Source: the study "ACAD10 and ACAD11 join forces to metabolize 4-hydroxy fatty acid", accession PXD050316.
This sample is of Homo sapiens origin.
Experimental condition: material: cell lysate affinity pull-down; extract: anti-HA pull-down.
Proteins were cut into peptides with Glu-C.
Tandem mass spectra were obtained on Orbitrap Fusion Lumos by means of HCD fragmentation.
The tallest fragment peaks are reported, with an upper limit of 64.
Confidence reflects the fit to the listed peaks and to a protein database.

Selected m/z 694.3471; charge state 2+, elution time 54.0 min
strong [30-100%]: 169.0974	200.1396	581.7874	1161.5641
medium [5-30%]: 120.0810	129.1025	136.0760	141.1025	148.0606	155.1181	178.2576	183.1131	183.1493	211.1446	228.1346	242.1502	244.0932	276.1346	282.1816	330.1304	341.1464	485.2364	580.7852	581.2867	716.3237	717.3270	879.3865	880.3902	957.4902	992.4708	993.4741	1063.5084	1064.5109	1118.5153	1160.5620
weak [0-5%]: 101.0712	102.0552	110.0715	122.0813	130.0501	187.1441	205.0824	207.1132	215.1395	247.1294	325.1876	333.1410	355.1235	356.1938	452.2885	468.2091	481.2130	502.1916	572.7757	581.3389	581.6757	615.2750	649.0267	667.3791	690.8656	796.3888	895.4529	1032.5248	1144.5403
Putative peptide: unassigned